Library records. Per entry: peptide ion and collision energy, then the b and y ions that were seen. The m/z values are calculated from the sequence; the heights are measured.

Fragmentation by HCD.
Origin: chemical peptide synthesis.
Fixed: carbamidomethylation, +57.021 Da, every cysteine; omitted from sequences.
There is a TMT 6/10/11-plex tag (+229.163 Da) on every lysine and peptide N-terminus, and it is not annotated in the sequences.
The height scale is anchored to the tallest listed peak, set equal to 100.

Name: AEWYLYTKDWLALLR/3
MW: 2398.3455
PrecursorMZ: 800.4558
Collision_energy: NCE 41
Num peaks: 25
175.119 100 y_1
288.203 11 y_2
301.207 47 b_1
401.287 8 y_3
430.250 85 b_2
472.324 16 y_4
585.408 12 y_5
616.329 54 b_3
672.914 7 y_9 2+
754.445 11 y_10 2+
757.426 7 b_8 2+
771.488 95 y_6
779.393 61 b_4
810.987 6 y_11 2+
814.940 51 b_9 2+
886.515 16 y_7
892.477 37 b_5
907.980 12 b_10 2+
964.522 12 b_11 2+
985.559 5 y_13 2+
1000.040 8 b_12 2+
1050.080 4 y_14 2+
1055.540 7 b_6
1156.588 4 b_7
1243.772 4 y_8

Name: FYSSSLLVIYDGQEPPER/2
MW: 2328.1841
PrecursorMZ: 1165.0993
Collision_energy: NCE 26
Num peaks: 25
175.119 7 y_1
377.239 12 b_1
498.267 63 y_4
540.302 11 b_2
627.310 12 y_5
714.366 5 b_4
801.398 12 b_5
812.390 100 y_7
914.482 20 b_6
927.417 10 y_8
1027.566 38 b_7
1090.480 31 y_9
1126.635 58 b_8
1203.564 49 y_10
1239.719 41 b_9
1302.632 28 y_11
1402.782 11 b_10
1415.717 27 y_12
1517.809 82 b_11
1528.801 6 y_13
1615.833 7 y_14
1702.889 9 b_13
1789.897 7 y_16
1831.932 31 b_14
1952.960 5 y_17

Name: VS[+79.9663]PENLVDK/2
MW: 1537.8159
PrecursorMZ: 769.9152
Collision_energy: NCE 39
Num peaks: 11
329.239 34 b_1
376.276 100 y_1
491.303 30 y_2
496.237 6 b_2
590.371 20 y_3
703.455 10 y_4
722.332 2 b_4
817.498 12 y_5
946.541 2 y_6
949.459 2 b_6
1043.593 29 y_7

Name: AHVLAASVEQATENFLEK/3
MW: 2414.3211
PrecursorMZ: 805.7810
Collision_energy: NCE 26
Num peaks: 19
269.171 7 b_3 2+
301.207 6 b_1
325.713 25 b_4 2+
361.232 58 b_5 2+
376.276 93 y_1
396.750 43 b_6 2+
438.266 17 b_2
440.260 46 y_5 2+
489.800 4 b_8 2+
505.318 100 y_2
537.335 32 b_3
554.322 71 b_9 2+
650.419 28 b_4
653.869 39 b_11 2+
704.393 7 b_12 2+
721.456 29 b_5
765.471 41 y_4
768.909 4 y_11 2+
792.493 43 b_6